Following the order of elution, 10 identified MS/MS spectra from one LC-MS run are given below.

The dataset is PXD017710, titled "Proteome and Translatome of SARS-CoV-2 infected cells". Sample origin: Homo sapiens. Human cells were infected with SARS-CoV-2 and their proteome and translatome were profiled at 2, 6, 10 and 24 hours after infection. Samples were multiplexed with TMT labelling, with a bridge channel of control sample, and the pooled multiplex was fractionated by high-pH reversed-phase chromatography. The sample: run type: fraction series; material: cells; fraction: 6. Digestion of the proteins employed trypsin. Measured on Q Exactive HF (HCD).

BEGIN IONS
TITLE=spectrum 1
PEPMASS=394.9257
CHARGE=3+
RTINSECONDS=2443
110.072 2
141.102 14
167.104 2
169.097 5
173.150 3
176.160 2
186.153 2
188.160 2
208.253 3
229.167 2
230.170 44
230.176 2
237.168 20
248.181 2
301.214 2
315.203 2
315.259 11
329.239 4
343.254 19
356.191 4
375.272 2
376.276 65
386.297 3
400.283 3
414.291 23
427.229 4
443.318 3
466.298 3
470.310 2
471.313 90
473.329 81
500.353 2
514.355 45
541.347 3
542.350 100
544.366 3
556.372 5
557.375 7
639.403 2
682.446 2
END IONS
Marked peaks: 542.350 (b(4)), 471.313 (b(3)), 473.329 (y(2)), 376.276 (y(1)), 514.355 (a(4)), 230.170 (intact tag), 414.291 (b(2)), 237.168 (y(2)++), 343.254 (b(1)), 141.102 (int(AP-CO)), 315.259 (a(1)), 169.097 (int(AP)), 443.318 (a(3)), 544.366 (y(3)), 386.297 (a(2)), 639.403 (b(5))
Candidate: [TMT6plex]-LAGAPAPK[TMT6plex]
Estimated confidence: 0.99
Mass error: +1.3 ppm
Precursor neutral mass: 1181.755 Da

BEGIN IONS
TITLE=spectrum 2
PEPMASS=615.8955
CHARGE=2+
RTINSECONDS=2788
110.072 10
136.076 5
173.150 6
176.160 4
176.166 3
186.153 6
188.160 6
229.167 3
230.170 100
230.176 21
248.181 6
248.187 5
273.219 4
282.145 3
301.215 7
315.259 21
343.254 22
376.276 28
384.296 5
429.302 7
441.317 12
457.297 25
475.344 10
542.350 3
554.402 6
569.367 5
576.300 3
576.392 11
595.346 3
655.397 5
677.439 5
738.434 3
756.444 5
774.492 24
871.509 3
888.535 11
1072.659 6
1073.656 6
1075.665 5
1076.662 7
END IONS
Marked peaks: 230.170 (intact tag), 376.276 (y(1)), 457.297 (b(2)), 774.492 (y(5)), 343.254 (b(1)), 315.259 (a(1)), 888.535 (y(6)), 576.392 (y(3)), 475.344 (y(2)), 429.302 (a(2)), 756.444 (b(5)), 655.397 (b(4)), 677.439 (y(4)), 738.434 (b(5)-H2O), 871.509 (y(6)-NH3)
Candidate: [TMT6plex]-INPTTVK[TMT6plex]
Estimated confidence: 0.99
Mass error: +1.2 ppm
Precursor neutral mass: 1229.776 Da

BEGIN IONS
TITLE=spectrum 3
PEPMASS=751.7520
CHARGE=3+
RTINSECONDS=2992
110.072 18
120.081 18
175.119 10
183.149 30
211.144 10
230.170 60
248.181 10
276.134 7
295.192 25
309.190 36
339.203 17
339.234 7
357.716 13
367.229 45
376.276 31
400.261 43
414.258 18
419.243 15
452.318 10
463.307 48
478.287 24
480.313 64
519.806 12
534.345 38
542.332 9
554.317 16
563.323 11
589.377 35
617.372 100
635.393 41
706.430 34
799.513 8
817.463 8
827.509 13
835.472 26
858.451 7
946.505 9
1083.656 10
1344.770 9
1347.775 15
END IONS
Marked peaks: 617.372 (b(3)), 480.313 (b(2)), 230.170 (intact tag), 463.307 (y(2)), 367.229 (b(1)), 635.393 (y(4)), 534.345 (y(3)), 309.190 (b(3)++), 589.377 (a(3)), 706.430 (y(5)), 376.276 (y(1)), 183.149 (int(PI-CO)), 835.472 (y(6)), 478.287 (b(6)++), 414.258 (b(5)++), 110.072 (H immonium), 120.081 (F immonium), 339.203 (int(PIQ)), 827.509 (b(5)), 357.716 (b(4)++), 519.806 (b(7)-H2O++), 563.323 (b(8)-H2O++), 211.144 (int(PI)), 452.318 (a(2)), 946.505 (y(7)-NH3), 817.463 (y(6)-H2O), 799.513 (a(5)), 276.134 (int(FQ)), 339.234 (a(1))
Candidate: [TMT6plex]-HLHPIQTSFQEATASK[TMT6plex]
Estimated confidence: 0.99
Mass error: +1.0 ppm
Precursor neutral mass: 2252.234 Da

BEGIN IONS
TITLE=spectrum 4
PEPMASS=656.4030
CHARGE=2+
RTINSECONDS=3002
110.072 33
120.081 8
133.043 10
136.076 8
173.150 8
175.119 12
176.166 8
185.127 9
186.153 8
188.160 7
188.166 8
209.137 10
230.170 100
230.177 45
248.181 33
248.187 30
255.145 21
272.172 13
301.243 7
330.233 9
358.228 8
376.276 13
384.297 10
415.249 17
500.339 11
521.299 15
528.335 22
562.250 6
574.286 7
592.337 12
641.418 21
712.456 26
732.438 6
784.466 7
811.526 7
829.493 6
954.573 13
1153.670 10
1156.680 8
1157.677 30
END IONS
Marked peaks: 230.170 (intact tag), 712.456 (b(5)), 528.335 (b(3)), 641.418 (b(4)), 255.145 (y(2)-NH3), 415.249 (b(2)), 954.573 (y(9)), 272.172 (y(2)), 175.119 (y(1)), 500.339 (a(3)), 330.233 (a(1)), 358.228 (b(1)), 784.466 (y(7)), 811.526 (b(6))
Candidate: [TMT6plex]-QGIIAVTQPR
Estimated confidence: 0.99
Mass error: +3.1 ppm
Precursor neutral mass: 1310.791 Da

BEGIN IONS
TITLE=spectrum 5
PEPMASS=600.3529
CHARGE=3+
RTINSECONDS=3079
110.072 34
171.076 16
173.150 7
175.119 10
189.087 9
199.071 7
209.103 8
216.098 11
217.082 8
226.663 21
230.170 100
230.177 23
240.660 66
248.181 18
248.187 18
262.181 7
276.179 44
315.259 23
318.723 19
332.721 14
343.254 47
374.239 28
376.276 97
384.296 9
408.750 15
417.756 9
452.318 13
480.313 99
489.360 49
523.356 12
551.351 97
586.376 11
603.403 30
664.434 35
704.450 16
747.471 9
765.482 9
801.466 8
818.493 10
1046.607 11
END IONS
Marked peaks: 230.170 (intact tag), 480.313 (b(2)), 551.351 (b(3)), 376.276 (y(1)), 240.660 (b(2)++), 489.360 (y(2)), 343.254 (b(1)), 276.179 (b(3)++), 664.434 (b(4)), 110.072 (H immonium), 603.403 (y(3)), 374.239 (b(5)-H2O++), 315.259 (a(1)), 171.076 (int(TS-H2O)), 704.450 (y(4)), 332.721 (b(4)++), 452.318 (a(2)), 523.356 (a(3)), 216.098 (int(NT)), 586.376 (y(3)-NH3), 818.493 (y(5)), 747.471 (b(5)-H2O), 765.482 (b(5)), 417.756 (b(6)-H2O++), 189.087 (int(TS)), 217.082 (int(SE)), 801.466 (y(5)-NH3), 209.103 (int(HA)), 199.071 (int(SE-H2O))
Candidate: [TMT6plex]-IHALTSENTNLK[TMT6plex]
Estimated confidence: 0.99
Mass error: +0.8 ppm
Precursor neutral mass: 1798.037 Da

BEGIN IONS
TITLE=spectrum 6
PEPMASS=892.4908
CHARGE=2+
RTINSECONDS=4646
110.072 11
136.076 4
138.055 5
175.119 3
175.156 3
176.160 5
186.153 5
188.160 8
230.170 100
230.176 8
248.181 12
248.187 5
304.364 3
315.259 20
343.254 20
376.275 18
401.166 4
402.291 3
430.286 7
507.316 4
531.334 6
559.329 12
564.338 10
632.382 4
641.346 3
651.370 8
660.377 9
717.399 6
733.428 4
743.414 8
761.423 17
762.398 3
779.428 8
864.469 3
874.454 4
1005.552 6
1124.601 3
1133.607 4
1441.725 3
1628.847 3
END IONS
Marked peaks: 230.170 (intact tag), 343.254 (b(1)), 315.259 (a(1)), 376.275 (y(1)), 761.423 (b(5)), 559.329 (b(3)), 564.338 (y(3)), 660.377 (b(4)), 651.370 (y(4)), 779.428 (y(5)), 743.414 (b(5)-H2O), 430.286 (b(2)), 531.334 (a(3)), 1005.552 (b(7)), 733.428 (a(5)), 1133.607 (b(8)), 507.316 (y(2)), 632.382 (a(4)), 874.454 (b(6)-H2O), 762.398 (y(5)-NH3), 1124.601 (y(8)), 402.291 (a(2)), 1441.725 (y(11))
Candidate: [TMT6plex]-ISETTMLQSGMK[TMT6plex]
Estimated confidence: 0.99
Mass error: +2.5 ppm
Precursor neutral mass: 1782.967 Da

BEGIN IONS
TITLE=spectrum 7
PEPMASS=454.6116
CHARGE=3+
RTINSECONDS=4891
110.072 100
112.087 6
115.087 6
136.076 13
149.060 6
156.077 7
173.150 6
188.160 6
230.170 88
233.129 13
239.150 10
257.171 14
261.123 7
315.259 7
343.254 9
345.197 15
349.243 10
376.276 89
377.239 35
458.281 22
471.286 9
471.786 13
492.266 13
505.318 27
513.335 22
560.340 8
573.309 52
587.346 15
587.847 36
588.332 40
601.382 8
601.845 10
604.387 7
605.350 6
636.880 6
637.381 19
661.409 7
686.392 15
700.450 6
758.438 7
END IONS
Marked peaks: 376.276 (y(1)), 230.170 (intact tag), 588.332 (b(3)), 377.239 (b(1)), 505.318 (y(2)), 349.243 (a(1)), 560.340 (a(3)), 661.409 (y(4)), 604.387 (y(3)), 758.438 (b(5))
Candidate: [TMT6plex]-FPNIGVEK[TMT6plex]
Estimated confidence: 0.99
Mass error: +0.7 ppm
Precursor neutral mass: 1360.813 Da

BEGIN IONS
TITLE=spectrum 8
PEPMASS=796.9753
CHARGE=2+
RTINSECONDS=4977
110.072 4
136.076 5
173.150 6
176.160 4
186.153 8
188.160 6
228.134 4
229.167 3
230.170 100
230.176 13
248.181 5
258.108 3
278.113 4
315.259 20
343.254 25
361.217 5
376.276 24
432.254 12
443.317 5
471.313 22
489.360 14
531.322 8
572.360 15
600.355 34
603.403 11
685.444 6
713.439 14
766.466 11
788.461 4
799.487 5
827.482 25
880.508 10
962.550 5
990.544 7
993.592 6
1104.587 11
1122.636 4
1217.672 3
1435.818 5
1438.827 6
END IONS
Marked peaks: 230.170 (intact tag), 600.355 (b(3)), 343.254 (b(1)), 827.482 (b(5)), 376.276 (y(1)), 471.313 (b(2)), 315.259 (a(1)), 572.360 (a(3)), 713.439 (b(4)), 489.360 (y(2)), 1104.587 (b(7)), 603.403 (y(3)), 766.466 (y(4)), 880.508 (y(5)), 990.544 (b(6)), 993.592 (y(6)), 685.444 (a(4)), 443.317 (a(2)), 799.487 (a(5)), 136.076 (Y immonium), 962.550 (a(6)), 1122.636 (y(7)), 788.461 (precursor-NH3++), 278.113 (int(NY)), 228.134 (int(LN)), 1217.672 (b(8)), 258.108 (int(QE))
Candidate: [TMT6plex]-LQELNYNLK[TMT6plex]
Estimated confidence: 0.99
Mass error: +1.3 ppm
Precursor neutral mass: 1591.936 Da

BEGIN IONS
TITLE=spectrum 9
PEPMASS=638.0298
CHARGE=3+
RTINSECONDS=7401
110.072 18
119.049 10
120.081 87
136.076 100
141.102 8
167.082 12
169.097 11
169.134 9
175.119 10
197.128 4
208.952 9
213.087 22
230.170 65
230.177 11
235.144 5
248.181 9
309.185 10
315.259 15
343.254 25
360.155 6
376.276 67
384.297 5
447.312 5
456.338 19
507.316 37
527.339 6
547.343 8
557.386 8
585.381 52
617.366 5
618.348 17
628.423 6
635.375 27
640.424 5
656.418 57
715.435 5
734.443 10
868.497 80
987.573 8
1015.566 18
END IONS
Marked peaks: 136.076 (Y immonium), 120.081 (F immonium), 868.497 (b(6)), 376.276 (y(1)), 230.170 (intact tag), 656.418 (b(4)), 585.381 (b(3)), 507.316 (y(2)), 635.375 (y(3)), 343.254 (b(1)), 213.087 (int(PD)), 456.338 (b(2)), 1015.566 (b(7)), 618.348 (y(3)-NH3), 315.259 (a(1)), 169.097 (int(AP)), 734.443 (y(4)), 141.102 (int(AP-CO)), 557.386 (a(3)), 987.573 (a(7)), 628.423 (a(4)), 360.155 (int(PDF)), 617.366 (y(3)-H2O)
Candidate: [TMT6plex]-ILEAPDFYVQMK[TMT6plex]
Estimated confidence: 0.99
Mass error: +4.9 ppm
Precursor neutral mass: 1911.068 Da

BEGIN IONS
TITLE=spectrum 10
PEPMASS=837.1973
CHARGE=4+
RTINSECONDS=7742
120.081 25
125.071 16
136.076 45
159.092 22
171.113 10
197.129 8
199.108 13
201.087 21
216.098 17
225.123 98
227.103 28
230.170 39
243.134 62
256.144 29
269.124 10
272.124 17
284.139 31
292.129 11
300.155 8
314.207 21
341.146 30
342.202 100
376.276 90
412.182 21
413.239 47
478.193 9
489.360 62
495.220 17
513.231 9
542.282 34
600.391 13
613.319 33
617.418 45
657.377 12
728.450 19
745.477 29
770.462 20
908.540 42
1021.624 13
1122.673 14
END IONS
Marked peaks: 342.202 (b(3)), 225.123 (b(2)-H2O), 376.276 (y(1)), 243.134 (b(2)), 489.360 (y(2)), 413.239 (b(4)), 136.076 (Y immonium), 617.418 (y(3)), 908.540 (y(5)), 230.170 (intact tag), 542.282 (b(5)), 613.319 (b(6)), 284.139 (int(PW)), 341.146 (int(PEN)), 745.477 (y(4)), 256.144 (int(PW-CO)), 227.103 (int(EP)), 120.081 (F immonium), 159.092 (W immonium), 201.087 (int(AE)), 314.207 (a(3)), 412.182 (int(PENA)), 728.450 (y(4)-NH3), 216.098 (int(SQ)), 272.124 (int(AEA)), 1122.673 (y(7)), 1021.624 (y(6)), 199.108 (int(EP-CO)), 600.391 (y(3)-NH3), 292.129 (int(YQ)), 171.113 (int(VA)), 513.231 (int(PENAT)), 300.155 (int(VAE))
Candidate: [Acetyl]-SLVAEAFVSQIAAAEPWPENATLYQQLK[TMT6plex]
Estimated confidence: 0.90
Mass error: +3.1 ppm
Precursor neutral mass: 3344.760 Da